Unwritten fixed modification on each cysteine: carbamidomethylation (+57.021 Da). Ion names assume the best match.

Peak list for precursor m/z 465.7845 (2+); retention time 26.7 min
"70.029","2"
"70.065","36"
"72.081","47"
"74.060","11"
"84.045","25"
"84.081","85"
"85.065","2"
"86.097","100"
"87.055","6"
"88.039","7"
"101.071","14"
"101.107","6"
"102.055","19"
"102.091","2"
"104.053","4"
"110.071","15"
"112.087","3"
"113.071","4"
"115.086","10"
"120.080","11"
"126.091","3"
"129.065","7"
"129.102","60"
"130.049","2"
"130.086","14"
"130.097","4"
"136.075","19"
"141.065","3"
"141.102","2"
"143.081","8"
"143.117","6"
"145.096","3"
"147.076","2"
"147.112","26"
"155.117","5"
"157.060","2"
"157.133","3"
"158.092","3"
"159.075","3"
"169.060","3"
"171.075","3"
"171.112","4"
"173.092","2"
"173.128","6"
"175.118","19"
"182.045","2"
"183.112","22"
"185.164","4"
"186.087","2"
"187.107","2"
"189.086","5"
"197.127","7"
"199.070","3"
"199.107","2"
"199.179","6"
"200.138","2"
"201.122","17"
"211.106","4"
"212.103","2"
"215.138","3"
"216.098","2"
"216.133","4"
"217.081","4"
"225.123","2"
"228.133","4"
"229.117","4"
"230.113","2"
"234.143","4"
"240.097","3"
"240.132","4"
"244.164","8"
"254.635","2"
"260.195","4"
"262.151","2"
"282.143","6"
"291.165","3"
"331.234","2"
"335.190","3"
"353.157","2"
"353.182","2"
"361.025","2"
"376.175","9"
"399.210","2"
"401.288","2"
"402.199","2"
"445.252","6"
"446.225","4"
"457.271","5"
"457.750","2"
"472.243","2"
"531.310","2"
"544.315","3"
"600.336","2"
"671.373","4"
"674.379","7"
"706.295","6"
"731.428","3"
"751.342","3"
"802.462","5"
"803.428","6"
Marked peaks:
147.112 y1
260.195 y2
331.234 y3
731.428 y7
802.462 y8
200.138 b2
600.336 b6
671.373 b7
129.102 y1-H2O
130.086 y1-NH3
183.112 b2-NH3
101.107 a1
457.271 prec-NH3++
84.045 imm(E-H2O)
84.081 imm(K-NH3)
86.097 imm(L/I)
102.055 imm(E)
Plausible peptides:
1) KAESLAALK: very high, 99%
Calculated mass: 929.5546 Da; Bonds covered: 5 of 8; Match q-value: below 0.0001; From protein: Serrate, RNA effector molecule (SRRT, A0A671VFC3); Position in protein: 202-210; Organism: Sparus aurata; Order not fixed by the main ion series: E3-A6

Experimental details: organism=Sparus aurata. enzyme=trypsin. Instrument | Q Exactive.